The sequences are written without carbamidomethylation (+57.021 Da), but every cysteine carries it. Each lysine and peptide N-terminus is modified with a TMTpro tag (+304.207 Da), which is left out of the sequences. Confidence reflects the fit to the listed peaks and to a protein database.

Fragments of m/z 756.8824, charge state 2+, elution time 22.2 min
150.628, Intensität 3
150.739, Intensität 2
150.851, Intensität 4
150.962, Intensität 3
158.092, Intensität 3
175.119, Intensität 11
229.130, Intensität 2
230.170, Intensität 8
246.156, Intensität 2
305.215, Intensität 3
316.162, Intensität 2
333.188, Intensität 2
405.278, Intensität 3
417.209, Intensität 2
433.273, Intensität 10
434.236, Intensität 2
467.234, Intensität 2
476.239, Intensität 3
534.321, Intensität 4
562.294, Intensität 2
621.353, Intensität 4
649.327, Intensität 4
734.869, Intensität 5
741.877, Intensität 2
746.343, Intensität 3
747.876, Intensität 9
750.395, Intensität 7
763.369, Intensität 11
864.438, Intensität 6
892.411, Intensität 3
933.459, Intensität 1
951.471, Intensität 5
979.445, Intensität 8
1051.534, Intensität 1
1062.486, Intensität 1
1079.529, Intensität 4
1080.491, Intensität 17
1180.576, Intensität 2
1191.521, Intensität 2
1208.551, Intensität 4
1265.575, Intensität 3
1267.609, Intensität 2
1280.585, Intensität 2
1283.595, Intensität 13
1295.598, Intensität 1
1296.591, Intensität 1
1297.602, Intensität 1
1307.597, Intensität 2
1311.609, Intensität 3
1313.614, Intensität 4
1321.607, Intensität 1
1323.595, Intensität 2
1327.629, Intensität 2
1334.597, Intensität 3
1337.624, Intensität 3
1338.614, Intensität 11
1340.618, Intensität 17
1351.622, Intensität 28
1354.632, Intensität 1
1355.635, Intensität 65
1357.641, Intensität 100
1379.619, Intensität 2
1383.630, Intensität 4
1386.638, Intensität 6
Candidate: QTSENSQTSAR
ID confidence: 99%
Next best: n/a
Cleavages seen: 10 of 10 | Taxon: Mus musculus | Measured neutral mass: 1511.750 Da
Annotated peaks: y1+ = 175.119, y2+ = 246.156, y3+ = 333.188, y4+ = 434.236, y5+ = 562.294, y6+ = 649.327, y7+ = 763.369, y8+ = 892.411, y9+ = 979.445, y10+ = 1080.491, b1+ = 433.273, b2+ = 534.321, b3+ = 621.353, b4+ = 750.395, b5+ = 864.438, b6+ = 951.471, b7+ = 1079.529, b8+ = 1180.576, b9+ = 1267.609, y1-NH3+ = 158.092, y2-NH3+ = 229.130, y3-NH3+ = 316.162, y4-NH3+ = 417.209, y7-NH3+ = 746.343, b6-H2O+ = 933.459, a1+ = 405.278, a7+ = 1051.534, precursor-H2O++ = 747.876, intact tag = 305.215

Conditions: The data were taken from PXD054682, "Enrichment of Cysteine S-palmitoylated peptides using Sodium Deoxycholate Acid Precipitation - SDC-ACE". Species listed for the study: Acyrthosiphon pisum and Mus musculus. Digestion of the proteins employed trypsin. Fragmentation method: HCD.